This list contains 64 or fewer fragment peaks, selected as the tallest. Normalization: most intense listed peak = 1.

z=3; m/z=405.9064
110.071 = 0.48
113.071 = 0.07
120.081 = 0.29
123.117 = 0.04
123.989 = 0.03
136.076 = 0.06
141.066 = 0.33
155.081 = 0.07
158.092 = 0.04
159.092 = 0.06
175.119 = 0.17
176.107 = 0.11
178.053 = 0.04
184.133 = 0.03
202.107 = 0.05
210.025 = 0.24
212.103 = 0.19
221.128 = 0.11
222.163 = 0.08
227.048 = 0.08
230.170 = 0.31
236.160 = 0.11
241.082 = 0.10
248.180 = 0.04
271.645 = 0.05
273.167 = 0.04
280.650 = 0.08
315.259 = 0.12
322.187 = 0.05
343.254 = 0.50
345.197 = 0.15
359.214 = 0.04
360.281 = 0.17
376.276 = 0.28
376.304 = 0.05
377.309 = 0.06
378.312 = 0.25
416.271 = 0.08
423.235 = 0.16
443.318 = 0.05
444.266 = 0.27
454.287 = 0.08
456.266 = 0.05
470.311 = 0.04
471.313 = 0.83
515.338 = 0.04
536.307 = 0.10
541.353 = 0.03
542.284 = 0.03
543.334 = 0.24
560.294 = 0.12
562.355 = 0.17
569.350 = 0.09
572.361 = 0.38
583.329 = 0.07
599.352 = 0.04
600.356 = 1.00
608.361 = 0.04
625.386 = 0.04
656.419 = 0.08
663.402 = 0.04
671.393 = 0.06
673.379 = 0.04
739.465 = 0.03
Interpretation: [+229.1629]-DVVLHTFR - high
Modifications: a TMT 6/10/11-plex tag on the N-terminus | Chemical formula: C53[13C]4H91N14[15N]O14 | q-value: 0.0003 | Source protein: Haloacid dehalogenase-like hydrolase domain-containing protein 3 (Hdhd3, Q9CYW4) | Position in protein: 77-84 | Taxon: Mus musculus | Measured neutral mass: 1214.697 Da | Order not shown by the fragments: none
Peaks accounted for:
y1 +R 175.119
y2 +F 322.187
y3 +T 423.235
y4 +H 560.294
y4^2+ 280.650
y5 +L 673.379
b1 +[+229.1629]-D 345.197
b2 +V 444.266
b3 +V 543.334
b4 +L 656.419
y1-NH3 158.092
y4-H2O 542.284
y4-H2O^2+ 271.645
a2 416.271
a3 515.338
immonium H 110.071
immonium F 120.081
cleaved tag 230.170

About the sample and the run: Sampled organism(s): Mus musculus. Experimental condition: strain: C57BL/6N; sex: male and female mixed in TMT set. The digestion used trypsin. Precursors were fragmented using HCD; instrument: Orbitrap Exploris 240.